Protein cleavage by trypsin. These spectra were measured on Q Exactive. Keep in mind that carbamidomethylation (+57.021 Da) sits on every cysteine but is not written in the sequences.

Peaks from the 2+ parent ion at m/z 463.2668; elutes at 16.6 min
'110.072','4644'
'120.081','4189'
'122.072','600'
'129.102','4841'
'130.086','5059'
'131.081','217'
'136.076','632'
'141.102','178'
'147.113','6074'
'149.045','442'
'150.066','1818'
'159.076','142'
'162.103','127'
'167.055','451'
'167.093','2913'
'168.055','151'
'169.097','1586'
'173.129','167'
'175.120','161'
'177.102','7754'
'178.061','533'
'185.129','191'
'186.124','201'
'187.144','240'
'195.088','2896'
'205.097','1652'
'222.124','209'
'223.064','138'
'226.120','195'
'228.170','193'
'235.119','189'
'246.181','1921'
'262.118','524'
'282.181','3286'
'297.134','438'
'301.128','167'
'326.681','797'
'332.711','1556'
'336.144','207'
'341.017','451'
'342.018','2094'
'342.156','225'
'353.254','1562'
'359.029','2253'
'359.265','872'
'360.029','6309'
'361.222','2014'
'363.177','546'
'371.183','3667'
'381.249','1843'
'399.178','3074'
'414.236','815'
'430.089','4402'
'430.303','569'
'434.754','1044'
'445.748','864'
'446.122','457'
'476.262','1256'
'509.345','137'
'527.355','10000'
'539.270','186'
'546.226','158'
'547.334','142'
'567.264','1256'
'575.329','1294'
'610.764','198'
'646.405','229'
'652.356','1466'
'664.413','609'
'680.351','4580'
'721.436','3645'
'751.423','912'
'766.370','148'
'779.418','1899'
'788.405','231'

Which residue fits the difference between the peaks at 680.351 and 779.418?
It works out to 99.067, which fits valine (V) (residue mass 99.068).

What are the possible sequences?
#1 GFGHPALVK, confident, 99%

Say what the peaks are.
147.113 is y1, 246.181 is y2, 359.265 is y3, 430.303 is y4, 527.355 is y5, 664.413 is y6, 332.711 is y6 2+, 721.436 is y7, 361.222 is y7 2+, 434.754 is y8 2+, 205.097 is b2, 262.118 is b3, 399.178 is b4, 567.264 is b6, 680.351 is b7, 779.418 is b8, 129.102 is y1-H2O, 130.086 is y1-NH3, 228.170 is y2-H2O, 177.102 is a2, 371.183 is a4, 539.270 is a6, 652.356 is a7, 751.423 is a8, 141.102 is int PA-CO, 167.093 is int GH-CO, 169.097 is int PA, 185.129 is int AL, 195.088 is int GH, 235.119 is int HP, 282.181 is int PAL, 342.156 is int FGH, 363.177 is int GHPA, 381.249 is int PALV, 110.072 is immonium H, 120.081 is immonium F